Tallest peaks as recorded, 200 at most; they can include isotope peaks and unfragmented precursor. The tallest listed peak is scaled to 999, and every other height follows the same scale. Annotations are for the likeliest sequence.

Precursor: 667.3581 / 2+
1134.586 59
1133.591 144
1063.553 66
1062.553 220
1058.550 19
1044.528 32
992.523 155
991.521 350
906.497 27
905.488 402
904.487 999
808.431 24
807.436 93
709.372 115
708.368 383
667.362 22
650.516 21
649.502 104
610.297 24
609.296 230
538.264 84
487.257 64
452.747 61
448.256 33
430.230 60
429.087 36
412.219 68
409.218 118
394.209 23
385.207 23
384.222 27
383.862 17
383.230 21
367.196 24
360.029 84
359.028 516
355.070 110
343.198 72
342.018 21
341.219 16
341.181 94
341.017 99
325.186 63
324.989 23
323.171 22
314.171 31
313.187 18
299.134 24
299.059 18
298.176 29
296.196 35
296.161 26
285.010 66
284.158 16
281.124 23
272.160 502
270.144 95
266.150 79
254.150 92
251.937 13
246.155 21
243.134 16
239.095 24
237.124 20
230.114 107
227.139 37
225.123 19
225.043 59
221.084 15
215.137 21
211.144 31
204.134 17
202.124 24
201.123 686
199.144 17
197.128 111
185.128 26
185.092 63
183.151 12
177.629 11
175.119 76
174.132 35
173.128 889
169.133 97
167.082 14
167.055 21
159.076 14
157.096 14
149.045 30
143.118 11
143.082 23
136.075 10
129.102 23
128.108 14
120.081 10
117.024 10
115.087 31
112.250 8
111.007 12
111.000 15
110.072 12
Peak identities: 175.119 = y1 +R; 246.155 = y2 +A; 409.218 = y3 +Y; 538.264 = y4 +E; 609.296 = y5 +A; 708.368 = y6 +V; 807.436 = y7 +V; 904.487 = y8 +P; 452.747 = y8^2; 991.521 = y9 +S; 1062.553 = y10 +A; 1133.591 = y11 +A; 201.123 = b2 +SL; 272.160 = b3 +A; 343.198 = b4 +A; 430.230 = b5 +S; 487.257 = y9-H2O^2; 254.150 = b3-H2O; 325.186 = b4-H2O; 412.219 = b5-H2O; 173.128 = a2; 667.362 = prec^2; 115.087 = internal AA-CO; 143.082 = internal AA; 157.096 = internal SP-CO; 159.076 = internal AS; 167.082 = internal SP-H2O; 169.133 = internal PV-CO; 185.092 = internal SP; 185.128 = internal LA; 197.128 = internal PV; 199.144 = internal VV; 230.114 = internal AAS; 266.150 = internal SPV-H2O; 284.158 = internal SPV; 296.196 = internal PVV; 383.230 = internal SPVV; 136.075 = imm(Y); 174.132 = a2 iso1; 202.124 = b2 iso1; 610.297 = y5 iso1; 709.372 = y6 iso1; 905.488 = y8 iso1; 906.497 = y8 iso2; 992.523 = y9 iso1; 1063.553 = y10 iso1; 1134.586 = y11 iso1
Peptide call: SLAASPVVAEYAR
Posterior probability: 99%
Formula: C59H96N16O19; Precursor error: -1.6 ppm; Share of listed intensity explained: 76%; From protein: Lck-interacting transmembrane adapter 1 (LIME1, Q9H400); Organism: Homo sapiens; Observed mass: 1332.702 Da

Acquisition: This one is from Homo sapiens. Fragmentation type: HCD.